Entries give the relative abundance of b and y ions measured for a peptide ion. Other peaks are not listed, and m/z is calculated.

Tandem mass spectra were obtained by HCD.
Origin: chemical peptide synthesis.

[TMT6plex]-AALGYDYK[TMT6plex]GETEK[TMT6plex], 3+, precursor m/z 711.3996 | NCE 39
MZ 301.207, abundance 84, label b1
MZ 372.244, abundance 96, label b2
MZ 376.276, abundance 58, label y1
MZ 485.328, abundance 45, label b3
MZ 505.318, abundance 15, label y2
MZ 542.350, abundance 30, label b4
MZ 575.348, abundance 12, label y6++
MZ 606.366, abundance 28, label y3
MZ 656.879, abundance 100, label y7++
MZ 670.884, abundance 15, label b8++
MZ 699.395, abundance 4, label b9++
MZ 705.413, abundance 18, label b5
MZ 714.393, abundance 9, label y8++
MZ 735.409, abundance 9, label y4
MZ 763.916, abundance 11, label b10++
MZ 792.430, abundance 43, label y5
MZ 795.924, abundance 6, label y9++
MZ 814.440, abundance 5, label b11++
MZ 820.440, abundance 67, label b6
MZ 824.435, abundance 17, label y10++
MZ 878.962, abundance 8, label b12++
MZ 880.977, abundance 13, label y11++
MZ 916.496, abundance 16, label y12++
MZ 983.504, abundance 7, label b7
MZ 1149.688, abundance 2, label y6
MZ 1312.751, abundance 2, label y7
MZ 1427.778, abundance 2, label y8

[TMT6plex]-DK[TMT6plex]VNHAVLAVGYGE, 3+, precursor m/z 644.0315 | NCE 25
MZ 148.060, abundance 18, label y1
MZ 205.082, abundance 48, label y2
MZ 345.197, abundance 2, label b1
MZ 368.145, abundance 20, label y3
MZ 425.167, abundance 17, label y4
MZ 524.235, abundance 15, label y5
MZ 526.816, abundance 7, label b5++
MZ 562.335, abundance 22, label b6++
MZ 611.869, abundance 45, label b7++
MZ 668.411, abundance 51, label b8++
MZ 703.930, abundance 98, label b9++
MZ 708.356, abundance 3, label y7
MZ 753.464, abundance 54, label b10++
MZ 781.975, abundance 100, label b11++
MZ 863.506, abundance 16, label b12++
MZ 892.017, abundance 8, label b13++

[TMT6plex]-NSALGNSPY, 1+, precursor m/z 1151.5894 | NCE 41
MZ 279.134, abundance 16, label y2
MZ 344.213, abundance 54, label b1
MZ 431.245, abundance 100, label b2
MZ 502.282, abundance 76, label b3
MZ 615.366, abundance 27, label b4
MZ 672.388, abundance 23, label b5
MZ 786.431, abundance 19, label b6

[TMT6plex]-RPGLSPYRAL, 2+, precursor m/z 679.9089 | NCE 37
MZ 203.139, abundance 5, label y2
MZ 386.271, abundance 67, label b1
MZ 500.793, abundance 5, label b7++
MZ 578.843, abundance 43, label b8++
MZ 614.362, abundance 10, label b9++
MZ 619.356, abundance 5, label y5
MZ 706.388, abundance 5, label y6
MZ 740.462, abundance 5, label b5
MZ 973.547, abundance 100, label y9

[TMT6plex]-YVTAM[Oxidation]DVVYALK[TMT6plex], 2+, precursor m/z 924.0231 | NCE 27
MZ 376.276, abundance 98, label y1
MZ 393.234, abundance 81, label b1
MZ 489.360, abundance 55, label y2
MZ 492.302, abundance 100, label b2
MZ 560.397, abundance 48, label y3
MZ 593.350, abundance 52, label b3
MZ 664.387, abundance 43, label b4
MZ 723.460, abundance 62, label y4
MZ 822.529, abundance 40, label y5
MZ 921.597, abundance 67, label y6
MZ 926.449, abundance 64, label b6
MZ 1025.517, abundance 26, label b7
MZ 1036.624, abundance 21, label y7
MZ 1124.586, abundance 31, label b8
MZ 1183.659, abundance 17, label y8
MZ 1254.697, abundance 21, label y9
MZ 1287.649, abundance 26, label b9
MZ 1355.744, abundance 50, label y10
MZ 1358.686, abundance 21, label b10
MZ 1454.813, abundance 31, label y11
MZ 1471.770, abundance 19, label b11

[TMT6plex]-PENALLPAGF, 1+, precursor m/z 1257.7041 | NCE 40
MZ 166.086, abundance 2, label y1
MZ 223.108, abundance 2, label y2
MZ 294.145, abundance 1, label y3
MZ 327.223, abundance 1, label b1
MZ 391.198, abundance 3, label y4
MZ 456.266, abundance 36, label b2
MZ 570.308, abundance 100, label b3
MZ 641.346, abundance 96, label b4
MZ 754.430, abundance 27, label b5
MZ 867.514, abundance 3, label b6

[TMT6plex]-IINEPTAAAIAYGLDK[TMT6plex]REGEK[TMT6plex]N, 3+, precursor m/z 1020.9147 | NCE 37
MZ 343.254, abundance 100, label b1
MZ 456.338, abundance 47, label b2
MZ 490.319, abundance 10, label y2
MZ 570.381, abundance 40, label b3
MZ 619.361, abundance 1, label y3
MZ 659.896, abundance 96, label y7++
MZ 676.383, abundance 10, label y4
MZ 699.424, abundance 63, label b4
MZ 717.409, abundance 3, label y8++
MZ 796.477, abundance 4, label b5
MZ 802.462, abundance 5, label y10++
MZ 805.425, abundance 4, label y5
MZ 883.994, abundance 4, label y11++
MZ 897.524, abundance 6, label b6
MZ 919.512, abundance 5, label y12++
MZ 961.526, abundance 3, label y6
MZ 968.561, abundance 12, label b7
MZ 1011.573, abundance 6, label y14++
MZ 1039.599, abundance 10, label b8
MZ 1047.091, abundance 3, label y15++
MZ 1082.610, abundance 3, label y16++
MZ 1110.636, abundance 10, label b9
MZ 1181.660, abundance 23, label y18++
MZ 1223.720, abundance 6, label b10
MZ 1246.182, abundance 4, label y19++
MZ 1286.213, abundance 4, label b20++
MZ 1303.203, abundance 8, label y20++
MZ 1318.784, abundance 9, label y7
MZ 1359.745, abundance 6, label y21++
MZ 1742.953, abundance 3, label b15

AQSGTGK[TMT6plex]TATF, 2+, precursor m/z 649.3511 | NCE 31
MZ 166.086, abundance 5, label y1
MZ 200.103, abundance 36, label b2
MZ 267.134, abundance 16, label y2
MZ 287.135, abundance 9, label b3
MZ 477.777, abundance 2, label y7++
MZ 480.769, abundance 2, label b8++
MZ 506.287, abundance 3, label y8++
MZ 549.803, abundance 7, label y9++
MZ 613.833, abundance 2, label y10++
MZ 796.477, abundance 6, label y5
MZ 853.498, abundance 30, label y6
MZ 859.484, abundance 9, label b7
MZ 954.546, abundance 15, label y7
MZ 960.531, abundance 5, label b8
MZ 1011.567, abundance 35, label y8
MZ 1031.568, abundance 6, label b9
MZ 1098.599, abundance 100, label y9

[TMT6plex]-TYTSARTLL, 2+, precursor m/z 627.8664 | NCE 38
MZ 132.102, abundance 27, label y1
MZ 245.186, abundance 27, label y2
MZ 287.190, abundance 13, label y5++
MZ 331.218, abundance 47, label b1
MZ 455.253, abundance 100, label b6++
MZ 494.281, abundance 33, label b2
MZ 505.777, abundance 33, label b7++
MZ 562.319, abundance 47, label b8++
MZ 573.372, abundance 33, label y5
MZ 595.329, abundance 80, label b3
MZ 660.404, abundance 13, label y6
MZ 682.361, abundance 53, label b4
MZ 753.398, abundance 60, label b5
MZ 761.452, abundance 27, label y7
MZ 924.515, abundance 60, label y8

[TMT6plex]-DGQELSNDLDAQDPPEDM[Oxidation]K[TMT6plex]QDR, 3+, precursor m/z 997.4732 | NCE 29
MZ 175.119, abundance 15, label y1
MZ 345.197, abundance 7, label b1
MZ 461.753, abundance 11, label y5++
MZ 530.277, abundance 5, label b3
MZ 632.314, abundance 4, label y8++
MZ 659.320, abundance 13, label b4
MZ 680.840, abundance 100, label y9++
MZ 772.404, abundance 15, label b5
MZ 837.901, abundance 5, label y12++
MZ 859.436, abundance 7, label b6
MZ 922.498, abundance 2, label y5
MZ 951.957, abundance 2, label y14++
MZ 973.479, abundance 4, label b7
MZ 1088.506, abundance 20, label b8
MZ 1201.590, abundance 5, label b9
MZ 1263.620, abundance 2, label y8
MZ 1316.617, abundance 18, label b10
MZ 1360.673, abundance 5, label y9
MZ 1387.654, abundance 4, label b11
MZ 1475.700, abundance 4, label y10
MZ 1515.712, abundance 4, label b12
MZ 1630.739, abundance 47, label b13